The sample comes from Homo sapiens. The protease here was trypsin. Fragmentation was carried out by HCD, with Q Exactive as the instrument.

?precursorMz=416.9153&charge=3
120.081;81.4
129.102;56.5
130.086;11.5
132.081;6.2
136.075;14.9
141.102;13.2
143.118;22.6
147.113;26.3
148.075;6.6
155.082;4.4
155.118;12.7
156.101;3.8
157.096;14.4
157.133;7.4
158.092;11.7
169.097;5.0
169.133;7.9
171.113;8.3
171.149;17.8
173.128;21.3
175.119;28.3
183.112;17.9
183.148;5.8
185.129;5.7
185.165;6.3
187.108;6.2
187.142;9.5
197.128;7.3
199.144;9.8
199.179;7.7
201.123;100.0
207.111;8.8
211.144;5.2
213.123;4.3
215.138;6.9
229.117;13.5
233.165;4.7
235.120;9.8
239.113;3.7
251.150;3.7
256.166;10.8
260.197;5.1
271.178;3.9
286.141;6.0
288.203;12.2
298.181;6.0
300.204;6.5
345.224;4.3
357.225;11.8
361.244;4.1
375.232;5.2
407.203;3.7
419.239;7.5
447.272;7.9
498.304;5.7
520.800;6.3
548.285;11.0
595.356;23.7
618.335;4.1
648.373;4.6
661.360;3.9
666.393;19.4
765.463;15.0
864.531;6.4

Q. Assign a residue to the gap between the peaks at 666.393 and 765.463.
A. The interval measures 99.070 and matches valine (V), residue mass 99.068.

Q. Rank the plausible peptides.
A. N[+0.9840]LGVVVAPHTLK, very strong

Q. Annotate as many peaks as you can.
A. 147.113 = y1 | 260.197 = y2 | 361.244 = y3 | 498.304 = y4 | 595.356 = y5 | 298.181 = y5²⁺ | 666.393 = y6 | 765.463 = y7 | 864.531 = y8 | 229.117 = b2 | 286.141 = b3 | 129.102 = y1-H2O | 130.086 = y1-NH3 | 201.123 = a2 | 256.166 = int GVV | 407.203 = int APHT